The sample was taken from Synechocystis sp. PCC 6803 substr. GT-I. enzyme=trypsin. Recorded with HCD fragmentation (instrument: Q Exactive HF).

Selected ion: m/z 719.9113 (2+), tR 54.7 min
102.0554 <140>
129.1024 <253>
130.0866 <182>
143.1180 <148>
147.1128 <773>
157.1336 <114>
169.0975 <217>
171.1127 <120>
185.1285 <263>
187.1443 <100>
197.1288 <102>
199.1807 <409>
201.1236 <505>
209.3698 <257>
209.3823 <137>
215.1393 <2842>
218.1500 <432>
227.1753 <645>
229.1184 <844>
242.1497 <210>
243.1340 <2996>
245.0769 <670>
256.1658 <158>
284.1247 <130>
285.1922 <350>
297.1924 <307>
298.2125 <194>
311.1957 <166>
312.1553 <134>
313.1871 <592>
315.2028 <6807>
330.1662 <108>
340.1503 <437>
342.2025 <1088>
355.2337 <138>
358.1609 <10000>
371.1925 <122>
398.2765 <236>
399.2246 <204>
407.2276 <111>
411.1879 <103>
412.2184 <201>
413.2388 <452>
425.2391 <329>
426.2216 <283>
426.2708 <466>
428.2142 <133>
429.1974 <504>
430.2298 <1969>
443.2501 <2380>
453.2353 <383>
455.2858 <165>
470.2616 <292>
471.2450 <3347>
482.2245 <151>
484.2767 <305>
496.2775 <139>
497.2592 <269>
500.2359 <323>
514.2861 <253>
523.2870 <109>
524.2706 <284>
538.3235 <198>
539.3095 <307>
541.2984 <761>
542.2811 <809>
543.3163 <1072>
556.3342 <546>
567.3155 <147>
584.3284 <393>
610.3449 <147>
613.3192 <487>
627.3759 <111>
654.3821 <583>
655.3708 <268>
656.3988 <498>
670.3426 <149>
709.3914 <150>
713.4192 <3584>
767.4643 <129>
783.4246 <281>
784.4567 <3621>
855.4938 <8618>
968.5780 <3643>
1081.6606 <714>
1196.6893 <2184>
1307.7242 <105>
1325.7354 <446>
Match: IEDLIAAGIIDPAK
Match confidence: confident
Other contenders: none
PTMs: none; Molecular formula: C65H111N15O21; Theoretical neutral mass: 1437.8079 Da; Mass error: +0.1 ppm; Explained intensity: 87%; Backbone bonds with an ion: 13 of 13
Assigned peaks: 358.16 is b3; 855.49 is y9; 315.20 is y3; 968.58 is y10; 784.46 is y8; 713.42 is y7; 471.25 is b4; 243.13 is b2; 215.14 is a2; 443.25 is a4; 1196.69 is y12; 430.23 is y4; 342.20 is internal-DLI; 543.32 is y5; 229.12 is internal-DL; 147.11 is y1; 1081.66 is y11; 245.08 is internal-ED; 227.18 is internal-LI; 313.19 is internal-IAAG; 556.33 is a5; 201.12 is y2-17; 656.40 is y6; 413.24 is internal-DLIA; 1325.74 is y13; 340.15 is b3-18; 218.15 is y2; 199.18 is internal-LI-28; 584.33 is b5; 453.24 is b4-18; 297.19 is y3-18; 783.42 is b8; 655.37 is b6; 185.13 is internal-IA; 129.10 is y1-18; 169.10 is internal-PA; 242.15 is internal-AGI; 399.22 is internal-GIID; 412.22 is y4-18; 298.21 is internal-LIA; 130.09 is y1-17; 256.17 is internal-IAA; 143.12 is internal-GI-28; 102.06 is immonium E; 355.23 is internal-AGII; 284.12 is internal-DPA; 171.11 is internal-GI; 157.13 is internal-IA-28; 627.38 is a6; 330.17 is a3; 1307.72 is y13-18